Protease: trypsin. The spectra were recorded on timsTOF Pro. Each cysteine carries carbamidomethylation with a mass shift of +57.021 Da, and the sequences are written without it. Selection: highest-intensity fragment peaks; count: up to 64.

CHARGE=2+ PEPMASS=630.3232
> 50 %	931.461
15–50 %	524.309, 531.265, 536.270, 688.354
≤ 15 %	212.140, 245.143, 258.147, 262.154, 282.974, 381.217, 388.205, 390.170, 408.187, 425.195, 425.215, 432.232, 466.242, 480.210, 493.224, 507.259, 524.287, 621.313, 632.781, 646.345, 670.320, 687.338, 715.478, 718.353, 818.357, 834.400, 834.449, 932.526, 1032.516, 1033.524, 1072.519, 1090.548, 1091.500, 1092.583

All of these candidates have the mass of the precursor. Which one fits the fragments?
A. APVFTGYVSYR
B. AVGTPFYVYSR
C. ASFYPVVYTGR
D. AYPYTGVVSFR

The answer is AVGTPFYVYSR, option B.

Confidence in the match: secure, 99%
Peak assignments:
mz,ion
931.461,y7
536.270,y9-H2O²⁺
834.400,y6
466.242,y7²⁺
425.215,y3
621.313,parent-H2O²⁺
507.259,y4-NH3
718.353,b7-H2O
408.187,y3-NH3
524.287,y4
262.154,y2
258.147,internal-VGT
670.320,y5-NH3
1033.524,y8 M+1
687.338,y5
1032.516,y8
1072.519,y9-NH3